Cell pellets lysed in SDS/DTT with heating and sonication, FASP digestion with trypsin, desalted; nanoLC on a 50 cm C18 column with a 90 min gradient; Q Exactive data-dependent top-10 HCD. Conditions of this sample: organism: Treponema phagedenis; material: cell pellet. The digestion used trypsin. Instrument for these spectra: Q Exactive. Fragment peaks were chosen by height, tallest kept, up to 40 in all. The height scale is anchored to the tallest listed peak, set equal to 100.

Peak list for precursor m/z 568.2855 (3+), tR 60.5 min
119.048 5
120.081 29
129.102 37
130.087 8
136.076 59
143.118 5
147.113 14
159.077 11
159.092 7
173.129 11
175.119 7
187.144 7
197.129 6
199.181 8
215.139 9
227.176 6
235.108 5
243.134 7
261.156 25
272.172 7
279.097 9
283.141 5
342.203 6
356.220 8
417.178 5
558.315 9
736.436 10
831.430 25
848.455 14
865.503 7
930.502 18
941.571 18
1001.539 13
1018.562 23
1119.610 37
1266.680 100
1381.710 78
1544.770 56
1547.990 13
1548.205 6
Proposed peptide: SAYDFTAVC(+57.02)LFRPR - very high, 99%
Formula: C77H115N21O21S | Error: +2.9 ppm | Source protein: tRNA dimethylallyltransferase (miaA, A0A0B7GWJ4) | Location: 197-210 | Order taken from the database: S1-A2, A7-V8, C9-R12
What each peak is: 120.081: imm(F); 136.076: imm(Y); 159.077: b2; 175.119: y1; 235.108: int AY; 272.172: y2; 279.097: int YD; 558.315: y4-NH3; 831.430: y6-NH3; 848.455: y6; 930.502: y7-NH3; 1001.539: y8-NH3; 1018.562: y8; 1119.610: y9; 1266.680: y10; 1381.710: y11; 1544.770: y12